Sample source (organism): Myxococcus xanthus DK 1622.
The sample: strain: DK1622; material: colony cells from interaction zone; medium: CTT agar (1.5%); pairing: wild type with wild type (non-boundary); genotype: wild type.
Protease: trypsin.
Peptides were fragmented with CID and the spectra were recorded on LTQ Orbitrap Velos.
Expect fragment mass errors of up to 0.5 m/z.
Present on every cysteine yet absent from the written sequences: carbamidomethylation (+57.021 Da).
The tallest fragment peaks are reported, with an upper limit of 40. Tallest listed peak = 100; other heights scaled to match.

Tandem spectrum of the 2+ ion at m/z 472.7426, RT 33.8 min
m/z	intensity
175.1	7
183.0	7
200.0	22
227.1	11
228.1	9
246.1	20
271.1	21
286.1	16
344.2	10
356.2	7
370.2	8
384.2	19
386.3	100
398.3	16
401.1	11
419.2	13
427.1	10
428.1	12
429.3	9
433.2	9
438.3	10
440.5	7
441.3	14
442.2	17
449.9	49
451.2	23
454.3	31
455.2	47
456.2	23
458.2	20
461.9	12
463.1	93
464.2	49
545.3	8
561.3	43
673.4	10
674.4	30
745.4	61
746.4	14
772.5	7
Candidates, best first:
1. AQALGAEER, 0.99
Modifications: none; Backbone bonds with an ion: 6 of 8; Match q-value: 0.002; Protein's organism: Myxococcus xanthus; Neutral mass: 943.471 Da
Assignments:
y7 745.4
y5 561.3
y6 674.4
b2 200.0
b3 271.1
b4 384.2
b5 441.3
y7 iso1 746.4
y3 433.2
y1 175.1
b2-NH3 183.0
a4 356.2